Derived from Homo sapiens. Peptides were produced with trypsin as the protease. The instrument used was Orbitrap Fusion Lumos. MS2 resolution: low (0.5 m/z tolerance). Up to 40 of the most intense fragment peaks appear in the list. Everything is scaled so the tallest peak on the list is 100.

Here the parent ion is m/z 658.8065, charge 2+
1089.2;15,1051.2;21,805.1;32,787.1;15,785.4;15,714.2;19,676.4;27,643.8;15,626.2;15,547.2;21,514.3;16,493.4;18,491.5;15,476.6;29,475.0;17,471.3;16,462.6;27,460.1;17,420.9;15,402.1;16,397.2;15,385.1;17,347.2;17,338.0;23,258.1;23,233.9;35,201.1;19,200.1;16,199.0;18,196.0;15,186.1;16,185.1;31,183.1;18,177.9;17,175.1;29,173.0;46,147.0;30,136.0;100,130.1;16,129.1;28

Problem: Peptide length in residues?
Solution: Its length is 11 residues.

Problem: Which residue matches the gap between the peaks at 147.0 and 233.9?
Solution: The gap amounts to 86.9; the matching residue is serine (S) at residue mass 87.0.

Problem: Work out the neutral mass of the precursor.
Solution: 1315.598 Da, the result of (m/z minus 1.00728) times 2.

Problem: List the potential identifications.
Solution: YSNM(+15.99)EESLLSK (prob. 99%)

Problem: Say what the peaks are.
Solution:
- 233.9: y2
- 805.1: y7
- 147.0: y1
- 476.6: y8 2+
- 676.4: y6
- 547.2: y5
- 460.1: y4
- 347.2: y3

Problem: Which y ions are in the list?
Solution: y1, y2, y3, y4, y5, y6, y7 and y8.